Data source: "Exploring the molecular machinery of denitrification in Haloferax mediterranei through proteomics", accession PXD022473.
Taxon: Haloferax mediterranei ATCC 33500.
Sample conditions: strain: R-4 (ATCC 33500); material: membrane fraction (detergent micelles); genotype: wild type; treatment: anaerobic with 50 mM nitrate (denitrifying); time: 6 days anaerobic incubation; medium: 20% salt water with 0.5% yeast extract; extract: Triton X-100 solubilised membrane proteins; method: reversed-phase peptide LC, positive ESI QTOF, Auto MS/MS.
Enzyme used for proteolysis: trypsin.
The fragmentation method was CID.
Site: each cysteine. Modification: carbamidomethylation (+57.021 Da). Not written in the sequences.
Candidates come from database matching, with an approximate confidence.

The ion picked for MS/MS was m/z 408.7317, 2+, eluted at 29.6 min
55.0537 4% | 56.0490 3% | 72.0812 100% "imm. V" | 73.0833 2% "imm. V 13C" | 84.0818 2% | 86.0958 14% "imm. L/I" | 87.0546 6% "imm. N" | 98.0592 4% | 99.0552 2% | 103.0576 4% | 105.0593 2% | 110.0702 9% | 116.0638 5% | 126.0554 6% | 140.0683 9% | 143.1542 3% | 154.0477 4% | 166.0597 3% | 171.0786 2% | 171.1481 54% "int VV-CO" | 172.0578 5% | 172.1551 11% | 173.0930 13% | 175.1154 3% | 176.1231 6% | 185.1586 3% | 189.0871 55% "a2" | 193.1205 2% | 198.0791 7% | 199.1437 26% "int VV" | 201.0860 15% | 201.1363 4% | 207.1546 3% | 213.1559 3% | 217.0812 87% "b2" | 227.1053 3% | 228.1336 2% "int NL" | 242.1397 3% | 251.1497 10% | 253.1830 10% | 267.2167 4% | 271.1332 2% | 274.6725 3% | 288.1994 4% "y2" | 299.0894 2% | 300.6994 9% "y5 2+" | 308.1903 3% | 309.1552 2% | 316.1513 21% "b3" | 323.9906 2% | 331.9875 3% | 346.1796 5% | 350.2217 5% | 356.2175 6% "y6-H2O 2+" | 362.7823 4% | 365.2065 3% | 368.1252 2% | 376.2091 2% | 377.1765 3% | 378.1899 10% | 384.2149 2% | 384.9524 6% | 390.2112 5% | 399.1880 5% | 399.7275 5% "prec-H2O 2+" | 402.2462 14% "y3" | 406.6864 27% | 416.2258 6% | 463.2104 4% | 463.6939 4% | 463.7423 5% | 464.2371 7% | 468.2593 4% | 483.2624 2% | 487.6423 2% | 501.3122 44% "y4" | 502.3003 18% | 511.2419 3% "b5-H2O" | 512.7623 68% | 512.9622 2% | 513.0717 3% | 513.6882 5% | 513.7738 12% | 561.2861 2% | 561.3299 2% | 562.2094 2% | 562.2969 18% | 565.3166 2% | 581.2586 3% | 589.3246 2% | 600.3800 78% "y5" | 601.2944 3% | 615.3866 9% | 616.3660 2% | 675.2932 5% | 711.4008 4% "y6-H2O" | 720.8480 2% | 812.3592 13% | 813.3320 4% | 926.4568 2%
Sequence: SEVVNLR, 80% or something else, 20%
Precursor neutral mass: 815.449 Da